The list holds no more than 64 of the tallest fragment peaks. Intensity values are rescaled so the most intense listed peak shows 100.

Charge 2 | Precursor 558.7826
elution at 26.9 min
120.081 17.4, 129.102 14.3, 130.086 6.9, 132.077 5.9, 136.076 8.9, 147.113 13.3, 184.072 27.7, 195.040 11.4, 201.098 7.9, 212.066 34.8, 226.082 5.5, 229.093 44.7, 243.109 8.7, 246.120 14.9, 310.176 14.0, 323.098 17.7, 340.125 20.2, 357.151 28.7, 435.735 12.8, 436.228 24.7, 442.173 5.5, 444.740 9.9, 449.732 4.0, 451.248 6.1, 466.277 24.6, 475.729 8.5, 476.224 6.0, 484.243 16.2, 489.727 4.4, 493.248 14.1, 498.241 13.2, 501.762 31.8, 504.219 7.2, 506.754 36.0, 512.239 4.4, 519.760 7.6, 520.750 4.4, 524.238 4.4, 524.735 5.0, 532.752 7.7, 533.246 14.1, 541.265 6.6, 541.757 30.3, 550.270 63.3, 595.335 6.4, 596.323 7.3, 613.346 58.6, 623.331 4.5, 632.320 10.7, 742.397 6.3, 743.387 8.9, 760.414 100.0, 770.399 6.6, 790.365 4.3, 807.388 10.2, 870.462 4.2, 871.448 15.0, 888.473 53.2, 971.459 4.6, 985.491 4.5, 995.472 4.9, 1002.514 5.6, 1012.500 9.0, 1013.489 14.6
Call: NNQFFRYK (confident, 99%)
Theoretical neutral mass: 1115.5512 Da | Precursor mass error: -0.5 ppm | Matched intensity: 67% | Backbone bonds with an ion: 7 of 7 | Precursor neutral mass: 1115.551 Da | Residues the ladder does not order: none
Matched peaks: y1 = 147.113, y2 = 310.176, y3 = 466.277, y4 = 613.346, y5 = 760.414, y6 = 888.473, y6^2+ = 444.740, y7 = 1002.514, y7^2+ = 501.762, b2 = 229.093, b3 = 357.151, b4 = 504.219, b6 = 807.388, y1-18 = 129.102, y1-17 = 130.086, y4-18 = 595.335, y4-17 = 596.323, y5-17 = 743.387, y6-17 = 871.448, y6-17^2+ = 436.228, y7-17 = 985.491, y7-17^2+ = 493.248, b2-17 = 212.066, b3-17 = 340.125, b6-17 = 790.365, a2 = 201.098, a4 = 476.224, parent-17^2+ = 550.270, internal-NQ = 243.109, internal-FFR = 451.248, F immonium = 120.081, Y immonium = 136.076

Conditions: Sample conditions: run type: standard. Ions fragmented via HCD. The sample consists of synthetic peptides.